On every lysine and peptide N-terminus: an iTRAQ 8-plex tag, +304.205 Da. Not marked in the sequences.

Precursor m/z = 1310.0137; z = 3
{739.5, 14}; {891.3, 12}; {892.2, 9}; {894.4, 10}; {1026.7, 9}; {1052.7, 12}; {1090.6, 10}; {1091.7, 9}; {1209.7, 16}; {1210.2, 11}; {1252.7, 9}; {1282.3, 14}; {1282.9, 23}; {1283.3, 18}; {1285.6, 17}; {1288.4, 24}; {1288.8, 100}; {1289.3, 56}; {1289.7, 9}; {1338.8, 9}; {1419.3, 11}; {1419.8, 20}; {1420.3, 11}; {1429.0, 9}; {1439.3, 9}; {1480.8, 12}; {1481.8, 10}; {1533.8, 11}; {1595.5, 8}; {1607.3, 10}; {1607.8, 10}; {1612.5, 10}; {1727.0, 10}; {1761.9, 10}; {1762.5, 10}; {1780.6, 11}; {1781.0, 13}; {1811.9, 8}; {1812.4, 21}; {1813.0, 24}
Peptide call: TAFDEAIAELDTLSEESYKDSTLIM[Oxidation]Q[Deamidated]LLR
Assignment confidence: 50%
Runners-up: TAFDEAIAELDTLSEESYKDSTLIM[Oxidation]QLLR isolated at M+1 (confidence 15%); another sequence or form (confidence 35%)
Measured neutral mass: 3927.019 Da
Peak identities, assuming the first:
{739.5, 14} = b4; {891.3, 12} = unknown; {892.2, 9} = unknown; {894.4, 10} = unknown; {1026.7, 9} = unknown; {1052.7, 12} = b7; {1090.6, 10} = unknown; {1091.7, 9} = unknown; {1209.7, 16} = unknown; {1210.2, 11} = unknown; {1252.7, 9} = b9; {1282.3, 14} = y19++; {1282.9, 23} = unknown; {1283.3, 18} = unknown; {1285.6, 17} = unknown; {1288.4, 24} = unknown; {1288.8, 100} = unknown; {1289.3, 56} = unknown; {1289.7, 9} = unknown; {1338.8, 9} = y20++; {1419.3, 11} = b20++; {1419.8, 20} = unknown; {1420.3, 11} = unknown; {1429.0, 9} = unknown; {1439.3, 9} = unknown; {1480.8, 12} = b11; {1481.8, 10} = b11 13C; {1533.8, 11} = unknown; {1595.5, 8} = y25++; {1607.3, 10} = unknown; {1607.8, 10} = unknown; {1612.5, 10} = unknown; {1727.0, 10} = unknown; {1761.9, 10} = y28++; {1762.5, 10} = unknown; {1780.6, 11} = unknown; {1781.0, 13} = unknown; {1811.9, 8} = b27-H2O++; {1812.4, 21} = unknown; {1813.0, 24} = unknown

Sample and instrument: Species: Mus musculus. Conditions of this sample: material: brain; treatment: in vivo formaldehyde crosslinking (transcardiac perfusion); extract: anti-PrP immunoprecipitation eluate (HuM-D18 Fab), tryptic peptides. The sample was digested using trypsin. Spectra from Orbitrap Fusion, fragmentation method CID. Fragment tolerance: 0.5 m/z.